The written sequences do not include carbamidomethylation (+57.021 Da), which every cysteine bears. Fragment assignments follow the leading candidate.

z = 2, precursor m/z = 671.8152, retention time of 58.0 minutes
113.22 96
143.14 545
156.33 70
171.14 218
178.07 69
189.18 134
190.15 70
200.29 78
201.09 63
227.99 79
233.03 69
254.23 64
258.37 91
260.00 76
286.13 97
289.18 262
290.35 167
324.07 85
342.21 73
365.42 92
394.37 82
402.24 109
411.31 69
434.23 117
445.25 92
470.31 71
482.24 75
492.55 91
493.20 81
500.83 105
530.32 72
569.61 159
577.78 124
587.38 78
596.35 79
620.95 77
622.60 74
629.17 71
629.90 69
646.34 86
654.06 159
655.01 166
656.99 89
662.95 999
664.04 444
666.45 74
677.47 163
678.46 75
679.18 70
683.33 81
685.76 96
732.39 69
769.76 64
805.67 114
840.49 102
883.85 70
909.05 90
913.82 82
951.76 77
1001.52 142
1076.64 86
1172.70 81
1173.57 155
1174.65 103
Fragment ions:
y3	289.18
y4	402.24
y5	530.32
y6	677.47
y7	840.49
y8^2	500.83
b2	171.14
b6	666.45
y10-H2O^2	577.78
a2	143.14
a3	200.29
precursor-H2O^2	662.95
y6 isotope	678.46
Potential peptides:
  AVGDCYFQIGGR | almost certain
Modified residues: only the fixed ones
Formula: C58H87N17O18S
Mass error: +1.7 ppm
Explained intensity: 37%
Bonds covered: 7 of 11
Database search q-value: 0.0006
Precursor neutral mass: 1341.616 Da

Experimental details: Sampled organism(s): Methylorubrum extorquens PA1. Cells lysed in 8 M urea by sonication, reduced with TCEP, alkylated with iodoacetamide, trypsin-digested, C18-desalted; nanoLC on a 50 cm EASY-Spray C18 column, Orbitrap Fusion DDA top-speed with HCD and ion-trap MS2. Conditions of this sample: strain: PA1; material: bacterial cells; setting: in planta (Arabidopsis thaliana phyllosphere). The digesting enzyme was trypsin. MS2 spectra: HCD, acquired on Orbitrap Fusion. Fragment m/z values are accurate only to about 0.5.